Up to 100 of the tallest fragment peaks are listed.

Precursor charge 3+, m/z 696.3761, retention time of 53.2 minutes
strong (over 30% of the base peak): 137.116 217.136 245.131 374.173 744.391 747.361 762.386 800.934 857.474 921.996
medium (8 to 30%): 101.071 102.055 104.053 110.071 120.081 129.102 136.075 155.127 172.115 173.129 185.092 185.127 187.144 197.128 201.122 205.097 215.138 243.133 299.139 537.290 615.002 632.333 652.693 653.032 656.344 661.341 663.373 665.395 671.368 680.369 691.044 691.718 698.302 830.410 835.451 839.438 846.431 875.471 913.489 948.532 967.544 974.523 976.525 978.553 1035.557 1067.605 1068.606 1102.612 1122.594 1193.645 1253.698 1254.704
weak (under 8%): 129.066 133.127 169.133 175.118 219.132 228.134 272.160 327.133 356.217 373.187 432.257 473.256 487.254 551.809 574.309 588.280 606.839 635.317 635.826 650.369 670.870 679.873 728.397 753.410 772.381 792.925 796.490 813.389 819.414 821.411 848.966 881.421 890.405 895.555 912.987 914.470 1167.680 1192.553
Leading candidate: MLEILEQQKKVDAETVGR 99%
Elemental formula: C89H155N25O30S
Calculated mass: 2086.1092 Da
Backbone bonds with an ion: 13 of 17
From protein: Uridine 5'-monophosphate synthase (UMPS, P11172)
Position in protein: 179-196
Stretches of unproven order: A13-E14, T15-G17
Fragment annotation:
217.136  a2
921.996  y16^2+
800.934  y14^2+
245.131  b2
857.474  y15^2+
374.173  b3
744.391  y13^2+
747.361  y7
173.129  int TV-28
201.122  int TV
632.333  y6
104.053  imm. M
215.138  int LE-28
671.368  y12-17^2+
846.431  y8
653.032  y17^3+ iso1
913.489  y16-17^2+
243.133  int LE
101.071  imm. Q
102.055  imm. E
974.523  y9
615.002  y16^3+
680.369  y12^2+ iso1
1102.612  y10
839.438  b7-18
652.693  y17^3+
848.966  y15-17^2+
670.870  y12-18^2+
679.873  y12^2+
175.118  y1
728.397  b12^2+
912.987  y16-18^2+
487.254  b4
356.217  int LEI
432.257  y4
606.839  y11-18^2+
551.809  y10^2+

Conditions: Sample: Homo sapiens. Digestion enzyme: trypsin. Spectra were acquired by HCD fragmentation.